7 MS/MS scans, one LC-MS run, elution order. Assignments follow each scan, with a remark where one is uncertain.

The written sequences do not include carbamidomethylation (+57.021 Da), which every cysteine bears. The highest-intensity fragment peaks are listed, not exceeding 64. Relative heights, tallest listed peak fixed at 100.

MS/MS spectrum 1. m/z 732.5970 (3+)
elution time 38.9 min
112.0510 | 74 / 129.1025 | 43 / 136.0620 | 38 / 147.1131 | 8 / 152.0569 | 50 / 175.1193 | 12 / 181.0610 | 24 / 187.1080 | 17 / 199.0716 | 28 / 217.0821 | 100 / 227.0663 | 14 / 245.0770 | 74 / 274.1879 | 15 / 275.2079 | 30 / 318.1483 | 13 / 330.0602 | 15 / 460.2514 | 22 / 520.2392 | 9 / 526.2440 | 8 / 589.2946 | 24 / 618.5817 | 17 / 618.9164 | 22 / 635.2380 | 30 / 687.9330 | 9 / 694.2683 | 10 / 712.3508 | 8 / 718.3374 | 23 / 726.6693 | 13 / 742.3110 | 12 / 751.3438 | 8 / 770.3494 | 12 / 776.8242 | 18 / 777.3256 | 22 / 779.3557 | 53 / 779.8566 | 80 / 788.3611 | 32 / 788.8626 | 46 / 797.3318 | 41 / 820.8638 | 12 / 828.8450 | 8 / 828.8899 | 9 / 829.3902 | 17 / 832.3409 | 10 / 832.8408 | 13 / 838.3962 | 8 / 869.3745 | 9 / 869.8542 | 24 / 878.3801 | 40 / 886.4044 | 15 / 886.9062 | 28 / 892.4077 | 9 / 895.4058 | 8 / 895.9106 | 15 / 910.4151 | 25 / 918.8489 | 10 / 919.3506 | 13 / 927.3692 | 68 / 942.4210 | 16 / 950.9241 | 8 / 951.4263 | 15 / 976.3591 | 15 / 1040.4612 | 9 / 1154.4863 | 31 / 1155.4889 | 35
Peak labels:
- 175.1193: y1+ +R
- 274.1879: y2+ +V
- 460.2514: y4+ +GE
- 589.2946: y5+ +E
- 718.3374: y6+ +E
- 742.3110: y13++
- 918.8489: y16++ +GES[Phospho]
- 976.3591: y17++ +D
- 245.0770: b2+ +DE
- 776.8242: y14-H3PO4++
- 869.8542: y16-H3PO4++
- 927.3692: y17-H3PO4++
- 227.0663: b2-H2O+
- 217.0821: a2+
- 777.3256: y14-H3PO4++ isotope
- 919.3506: y16++ isotope
ID: DEDGES[Phospho]GGQRS[Phospho]EAEEGEVR
How sure: secure
Lower-ranked matches: none found
Precursor mass error: +0.1 ppm
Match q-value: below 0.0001
Order not shown by the fragments: D1-E2, G4-S6, G7-A13, G16-E17

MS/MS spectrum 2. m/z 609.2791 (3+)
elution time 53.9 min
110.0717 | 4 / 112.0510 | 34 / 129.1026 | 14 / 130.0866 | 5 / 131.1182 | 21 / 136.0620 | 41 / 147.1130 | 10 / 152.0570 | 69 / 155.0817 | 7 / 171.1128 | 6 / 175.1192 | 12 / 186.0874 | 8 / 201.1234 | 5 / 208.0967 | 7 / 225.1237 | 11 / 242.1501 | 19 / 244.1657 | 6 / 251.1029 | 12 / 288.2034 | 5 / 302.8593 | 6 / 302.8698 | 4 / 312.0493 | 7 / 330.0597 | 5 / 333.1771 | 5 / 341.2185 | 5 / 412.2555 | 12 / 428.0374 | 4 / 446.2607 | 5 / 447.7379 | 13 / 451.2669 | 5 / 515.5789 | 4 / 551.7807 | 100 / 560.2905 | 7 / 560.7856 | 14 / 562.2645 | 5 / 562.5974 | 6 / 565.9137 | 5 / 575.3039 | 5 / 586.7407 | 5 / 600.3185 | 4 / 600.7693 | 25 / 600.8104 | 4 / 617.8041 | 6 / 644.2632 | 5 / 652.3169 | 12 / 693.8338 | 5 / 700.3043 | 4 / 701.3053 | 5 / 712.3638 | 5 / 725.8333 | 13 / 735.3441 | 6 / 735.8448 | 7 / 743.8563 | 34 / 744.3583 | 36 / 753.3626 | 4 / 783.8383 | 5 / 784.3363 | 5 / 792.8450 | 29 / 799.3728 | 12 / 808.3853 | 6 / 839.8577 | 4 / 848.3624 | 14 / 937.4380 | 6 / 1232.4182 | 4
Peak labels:
- 175.1192: y1+ +R
- 288.2034: y2+ +I
- 451.2669: y3+ +Y
- 586.7407: y9++
- 700.3043: y11++ +LN
- 792.8450: y13++ +GQ
- 242.1501: b2+ +IQ
- 937.4380: y8-H3PO4+
- 743.8563: y13-H3PO4++
- 783.8383: y13-H2O++
- 784.3363: y13-NH3++
- 848.3624: y14-NH3++
- 225.1237: b2-NH3+
- 110.0717: H immonium
- 744.3583: y13-H3PO4++ isotope
ID: IQGQLNHSDS[Phospho]SQYIR
How sure: uncertain
Lower-ranked matches: IQGQLNHS[Phospho]DSSQYIR - outside chance; IQGQLNHSDSS[Phospho]QYIR - outside chance
Positional isomers that this scan does not fully resolve.

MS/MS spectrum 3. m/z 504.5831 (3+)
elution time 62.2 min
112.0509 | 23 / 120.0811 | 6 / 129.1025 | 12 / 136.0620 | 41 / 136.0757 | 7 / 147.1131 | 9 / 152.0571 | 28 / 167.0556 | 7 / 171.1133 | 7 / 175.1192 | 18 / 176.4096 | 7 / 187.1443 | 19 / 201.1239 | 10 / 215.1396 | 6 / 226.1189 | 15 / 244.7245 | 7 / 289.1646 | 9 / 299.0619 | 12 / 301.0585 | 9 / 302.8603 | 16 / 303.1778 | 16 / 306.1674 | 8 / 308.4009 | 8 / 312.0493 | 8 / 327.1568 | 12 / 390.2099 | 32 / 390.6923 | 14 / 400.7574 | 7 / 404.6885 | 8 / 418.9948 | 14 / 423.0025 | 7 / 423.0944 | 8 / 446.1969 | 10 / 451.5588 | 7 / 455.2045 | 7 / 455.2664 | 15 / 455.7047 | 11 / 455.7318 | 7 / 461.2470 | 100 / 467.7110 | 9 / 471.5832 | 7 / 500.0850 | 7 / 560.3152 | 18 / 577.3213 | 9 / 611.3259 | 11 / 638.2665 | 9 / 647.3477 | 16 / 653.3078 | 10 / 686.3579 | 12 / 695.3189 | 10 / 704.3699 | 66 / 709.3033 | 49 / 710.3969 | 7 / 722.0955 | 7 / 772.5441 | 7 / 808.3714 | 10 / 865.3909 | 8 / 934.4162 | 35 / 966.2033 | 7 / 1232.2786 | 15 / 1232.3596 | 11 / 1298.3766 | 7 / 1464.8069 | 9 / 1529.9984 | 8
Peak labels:
- 175.1192: y1+ +R
- 303.1778: y3+ +GA
- 390.2099: y4+ +S
- 461.2470: y5+ +A
- 560.3152: y6+ +V
- 647.3477: y7+ +S
- 704.3699: y8+ +G
- 638.2665: b6+
- 709.3033: b7+ +A
- 808.3714: b8+ +V
- 404.6885: b8++
- 865.3909: b9+ +G
- 686.3579: y8-H2O+
- 611.3259: b7-H3PO4+
- 306.1674: b7-H3PO4++
- 710.3969: b8-H3PO4+
- 934.4162: b10-H2O+
- 467.7110: b10-H2O++
- 171.1133: internal LG
ID: SRS[Phospho]LGGAVGSVASGAR
How sure: uncertain
Lower-ranked matches: S[Phospho]RSLGGAVGSVASGAR - uncertain
Positional isomers that this scan does not fully resolve.

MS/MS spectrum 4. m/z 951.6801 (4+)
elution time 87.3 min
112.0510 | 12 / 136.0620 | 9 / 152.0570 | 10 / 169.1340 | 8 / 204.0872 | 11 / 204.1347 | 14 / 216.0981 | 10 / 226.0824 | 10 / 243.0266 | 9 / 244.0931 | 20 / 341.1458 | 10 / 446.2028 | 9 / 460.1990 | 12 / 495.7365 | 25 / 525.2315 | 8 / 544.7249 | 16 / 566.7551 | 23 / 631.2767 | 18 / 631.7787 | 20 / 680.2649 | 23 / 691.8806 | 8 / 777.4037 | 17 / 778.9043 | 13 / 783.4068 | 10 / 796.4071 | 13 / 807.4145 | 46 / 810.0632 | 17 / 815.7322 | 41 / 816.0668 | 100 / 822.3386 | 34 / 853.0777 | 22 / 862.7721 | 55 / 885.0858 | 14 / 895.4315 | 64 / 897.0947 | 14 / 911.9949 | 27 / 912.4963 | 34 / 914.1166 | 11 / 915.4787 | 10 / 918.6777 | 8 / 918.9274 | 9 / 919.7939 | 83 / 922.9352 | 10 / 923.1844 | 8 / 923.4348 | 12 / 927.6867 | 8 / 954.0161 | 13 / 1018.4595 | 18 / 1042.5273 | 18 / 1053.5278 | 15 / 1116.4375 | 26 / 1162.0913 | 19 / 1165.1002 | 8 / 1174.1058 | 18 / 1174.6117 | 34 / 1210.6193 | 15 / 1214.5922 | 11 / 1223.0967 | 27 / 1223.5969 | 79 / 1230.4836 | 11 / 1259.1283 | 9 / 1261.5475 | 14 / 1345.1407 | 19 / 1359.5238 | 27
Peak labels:
- 204.1347: y2+ +GK
- 915.4787: y8+
- 691.8806: y12++
- 911.9949: y16++
- 1223.0967: y21++
- 815.7322: y21+++
- 1116.4375: b10+
- 1230.4836: b11+ +N
- 1359.5238: b12+ +E
- 680.2649: b12++
- 1174.1058: y21-H3PO4++
- 1214.5922: y21-NH3++
- 822.3386: b8-H3PO4+
- 460.1990: b9-H3PO4++
- 1018.4595: b10-H3PO4+
- 566.7551: b11-H3PO4++
- 1261.5475: b12-H3PO4+
- 631.2767: b12-H3PO4++
- 341.1458: internal NEP
- 631.7787: b12-H3PO4++ isotope
- 816.0668: y21+++ isotope
- 912.4963: y16++ isotope
- 1174.6117: y21-H3PO4++ isotope
ID: VTNHEDGS[Phospho]PVNEPNETT[Phospho]PLTEPEKLPLKEEDGK
How sure: favoured
Lower-ranked matches: VTNHEDGS[Phospho]PVNEPNET[Phospho]TPLTEPEKLPLKEEDGK - outside chance; VT[Phospho]NHEDGSPVNEPNETT[Phospho]PLTEPEKLPLKEEDGK - outside chance
Positional isomers that this scan does not fully resolve.

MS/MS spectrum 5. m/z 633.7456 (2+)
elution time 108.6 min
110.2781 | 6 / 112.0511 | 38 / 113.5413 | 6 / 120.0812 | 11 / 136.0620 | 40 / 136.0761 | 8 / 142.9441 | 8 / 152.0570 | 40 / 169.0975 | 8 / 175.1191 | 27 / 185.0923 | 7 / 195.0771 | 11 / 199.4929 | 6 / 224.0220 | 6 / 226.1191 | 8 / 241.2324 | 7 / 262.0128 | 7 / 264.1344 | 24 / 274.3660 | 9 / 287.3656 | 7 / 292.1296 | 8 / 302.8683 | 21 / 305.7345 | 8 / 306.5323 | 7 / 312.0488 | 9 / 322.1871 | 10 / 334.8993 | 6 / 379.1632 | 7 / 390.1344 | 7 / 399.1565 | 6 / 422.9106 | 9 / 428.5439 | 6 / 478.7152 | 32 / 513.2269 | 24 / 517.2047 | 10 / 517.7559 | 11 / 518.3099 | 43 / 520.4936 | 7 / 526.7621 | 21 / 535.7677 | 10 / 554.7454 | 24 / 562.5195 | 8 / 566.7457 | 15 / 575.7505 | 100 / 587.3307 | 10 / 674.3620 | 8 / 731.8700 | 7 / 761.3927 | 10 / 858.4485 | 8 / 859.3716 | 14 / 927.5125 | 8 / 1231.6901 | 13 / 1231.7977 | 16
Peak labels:
- 175.1191: y1+ +R
- 322.1871: y2+ +F
- 518.3099: y4+ +PV
- 859.3716: y7+ +SSS[Phospho]
- 478.7152: y8++ +P
- 587.3307: y5-H3PO4+
- 674.3620: y6-H3PO4+
- 761.3927: y7-H3PO4+
- 858.4485: y8-H3PO4+
- 513.2269: y9-H3PO4++
- 120.0812: F immonium
ID: [Acetyl]-TS[Phospho]PSSS[Phospho]PVFR
How sure: probable
Lower-ranked matches: none found
Precursor mass error: +2.8 ppm
Order not shown by the fragments: T1-S2, S4-S6, P7-V8

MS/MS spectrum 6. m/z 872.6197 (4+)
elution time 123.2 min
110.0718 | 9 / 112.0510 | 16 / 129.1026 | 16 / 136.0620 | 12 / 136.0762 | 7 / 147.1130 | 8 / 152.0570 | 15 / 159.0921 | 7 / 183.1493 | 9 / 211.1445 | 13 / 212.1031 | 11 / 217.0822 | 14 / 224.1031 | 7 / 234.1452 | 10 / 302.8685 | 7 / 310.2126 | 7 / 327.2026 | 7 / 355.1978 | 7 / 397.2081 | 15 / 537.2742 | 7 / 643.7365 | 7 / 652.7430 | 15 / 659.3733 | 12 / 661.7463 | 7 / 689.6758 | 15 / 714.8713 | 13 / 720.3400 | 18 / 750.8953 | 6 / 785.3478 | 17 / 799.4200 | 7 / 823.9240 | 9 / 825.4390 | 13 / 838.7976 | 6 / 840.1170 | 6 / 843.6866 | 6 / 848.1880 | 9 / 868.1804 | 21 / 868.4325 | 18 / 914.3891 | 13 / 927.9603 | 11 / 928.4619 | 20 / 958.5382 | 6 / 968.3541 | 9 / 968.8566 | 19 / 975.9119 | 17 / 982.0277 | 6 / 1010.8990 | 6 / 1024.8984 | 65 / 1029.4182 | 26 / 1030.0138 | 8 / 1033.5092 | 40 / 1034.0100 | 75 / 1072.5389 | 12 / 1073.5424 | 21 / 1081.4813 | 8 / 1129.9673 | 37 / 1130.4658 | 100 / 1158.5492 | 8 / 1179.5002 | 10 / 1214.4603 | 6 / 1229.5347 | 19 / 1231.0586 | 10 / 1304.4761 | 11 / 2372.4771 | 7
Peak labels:
- 147.1130: y1+ +K
- 234.1452: y2+ +S
- 397.2081: y3+ +Y
- 785.3478: y6+ +DSW
- 914.3891: y7+ +E
- 1029.4182: y8+ +D
- 1130.4658: y9+ +T
- 1229.5347: y10+ +V
- 720.3400: y12++ +PL
- 968.3541: b17++
- 1024.8984: b18++ +L
- 1129.9673: b20++ +PL
- 1179.5002: b21++ +V
- 129.1026: y1-H2O+
- 1214.4603: b12-H3PO4+
- 975.9119: b18-H3PO4++
- 183.1493: internal LP-CO
- 211.1445: internal LP
- 217.0822: internal ES
- 310.2126: internal PLV
- 110.0718: H immonium
- 136.0762: Y immonium
- 159.0921: W immonium
- 968.8566: b17++ isotope
ID: HS[Phospho]AESSTSEDNSPEHPYLPLVTDEDSWYSK
How sure: uncertain
Lower-ranked matches: HSAES[Phospho]STSEDNSPEHPYLPLVTDEDSWYSK - outside chance; HSAESS[Phospho]TSEDNSPEHPYLPLVTDEDSWYSK - outside chance; HSAESSTSEDNS[Phospho]PEHPYLPLVTDEDSWYSK - outside chance
Positional isomers that this scan does not fully resolve.

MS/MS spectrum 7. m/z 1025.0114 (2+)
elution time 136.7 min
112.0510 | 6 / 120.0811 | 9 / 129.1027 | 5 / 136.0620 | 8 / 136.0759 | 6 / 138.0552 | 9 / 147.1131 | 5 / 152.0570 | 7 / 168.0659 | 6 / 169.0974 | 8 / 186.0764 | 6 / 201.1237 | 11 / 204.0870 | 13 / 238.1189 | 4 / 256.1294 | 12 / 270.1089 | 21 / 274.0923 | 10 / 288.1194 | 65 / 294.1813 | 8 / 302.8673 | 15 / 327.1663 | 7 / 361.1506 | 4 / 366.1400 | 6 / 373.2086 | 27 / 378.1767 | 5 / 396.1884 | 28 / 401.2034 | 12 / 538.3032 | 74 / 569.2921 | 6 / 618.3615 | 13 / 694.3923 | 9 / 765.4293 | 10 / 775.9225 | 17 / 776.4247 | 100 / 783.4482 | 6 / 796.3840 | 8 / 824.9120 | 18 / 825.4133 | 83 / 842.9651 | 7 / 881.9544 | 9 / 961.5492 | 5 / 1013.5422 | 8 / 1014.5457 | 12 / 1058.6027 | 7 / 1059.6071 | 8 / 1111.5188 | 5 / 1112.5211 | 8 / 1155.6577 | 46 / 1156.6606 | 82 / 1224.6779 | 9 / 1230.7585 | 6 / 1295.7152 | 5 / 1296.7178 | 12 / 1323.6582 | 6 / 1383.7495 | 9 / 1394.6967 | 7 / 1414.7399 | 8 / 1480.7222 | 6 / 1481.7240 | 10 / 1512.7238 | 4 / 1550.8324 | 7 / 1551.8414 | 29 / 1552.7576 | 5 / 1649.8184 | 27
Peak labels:
- 147.1131: y1+ +K
- 294.1813: y2+ +F
- 538.3032: y4+ +PF
- 694.3923: y6+ +GV
- 765.4293: y7+ +A
- 961.5492: y9+ +PV
- 1058.6027: y10+ +P
- 1155.6577: y11+ +P
- 1480.7222: y14+ +SAS[Phospho]
- 824.9120: y16++ +PA
- 288.1194: b3+ +ATD
- 401.2034: b4+ +I
- 569.2921: b6+ +PA
- 129.1027: y1-H2O+
- 1224.6779: y12-H3PO4+
- 1295.7152: y13-H3PO4+
- 1550.8324: y16-H3PO4+
- 775.9225: y16-H3PO4++
- 270.1089: b3-H2O+
- 796.3840: b9-H3PO4+
- 373.2086: a4+
- 238.1189: internal PAS-H2O
- 256.1294: internal PAS
- 327.1663: internal PASA
- 120.0811: F immonium
- 1059.6071: y10+ isotope
- 1481.7240: y14+ isotope
ID: ATDIPASAS[Phospho]PPPVAGVPFFK
How sure: probable
Lower-ranked matches: none found
Precursor mass error: +3.0 ppm
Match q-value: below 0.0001
Order not shown by the fragments: A1-D3, P5-A6, S7-S9, P12-V13, G15-V16, P17-F18

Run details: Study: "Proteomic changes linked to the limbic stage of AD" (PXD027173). The sample originates from Homo sapiens. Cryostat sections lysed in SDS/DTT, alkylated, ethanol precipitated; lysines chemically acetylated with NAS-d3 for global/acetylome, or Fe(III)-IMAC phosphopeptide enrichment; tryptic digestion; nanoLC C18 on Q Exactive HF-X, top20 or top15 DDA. Sample conditions: material: brain tissue, entorhinal cortex; clinical group: Alzheimer's disease (Braak stage III-IV); extract: Fe(III)-IMAC phosphopeptide enrichment. Proteins were cut into peptides with trypsin. MS/MS fragmentation: HCD.